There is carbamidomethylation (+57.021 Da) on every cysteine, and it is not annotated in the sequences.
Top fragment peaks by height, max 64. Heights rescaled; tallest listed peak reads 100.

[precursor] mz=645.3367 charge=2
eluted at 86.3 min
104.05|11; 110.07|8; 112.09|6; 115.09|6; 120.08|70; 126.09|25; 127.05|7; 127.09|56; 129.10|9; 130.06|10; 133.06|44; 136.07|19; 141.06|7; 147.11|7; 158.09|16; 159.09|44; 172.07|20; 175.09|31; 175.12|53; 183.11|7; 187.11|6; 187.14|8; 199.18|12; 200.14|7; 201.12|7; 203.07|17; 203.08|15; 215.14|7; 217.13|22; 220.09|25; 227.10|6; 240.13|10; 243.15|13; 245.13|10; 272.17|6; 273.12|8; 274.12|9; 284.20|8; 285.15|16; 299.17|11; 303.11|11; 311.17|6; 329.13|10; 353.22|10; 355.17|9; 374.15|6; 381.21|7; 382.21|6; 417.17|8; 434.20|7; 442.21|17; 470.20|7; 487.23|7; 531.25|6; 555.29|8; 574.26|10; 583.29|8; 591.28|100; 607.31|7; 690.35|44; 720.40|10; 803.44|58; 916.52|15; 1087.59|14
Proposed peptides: {"AMGNLLVPFGDR": "high, 99%"}
Modified residues: none
Intensity explained: 53%
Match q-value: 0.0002
Neutral mass: 1288.659 Da
Residues whose order the peaks leave open: A1-M2, G3-N4, P8-D11
Ion assignments: 175.12 = y1, 591.28 = y5, 690.35 = y6, 803.44 = y7, 916.52 = y8, 1087.59 = y10, 203.08 = b2, 374.15 = b4, 487.23 = b5, 158.09 = y1-NH3, 273.12 = y2-NH3, 574.26 = y5-NH3, 470.20 = b5-NH3, 583.29 = b6-NH3, 175.09 = a2, 172.07 = int(GN), 217.13 = int(PF-CO), 245.13 = int(PF), 285.15 = int(GNL), 303.11 = int(MGN), 417.17 = int(PFGD), 104.05 = Imm-M, 112.09 = Imm-R-NH3, 120.08 = Imm-F

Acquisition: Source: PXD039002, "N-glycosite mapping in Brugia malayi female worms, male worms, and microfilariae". Sample: Brugia malayi. Experimental condition: material: microfilariae; time: microfilariae; treatment: PNGase F deglycosylation in 18O water; extract: total tryptic peptides (no enrichment). Peptides were produced with trypsin as the protease. Spectra from Q Exactive, fragmentation method HCD.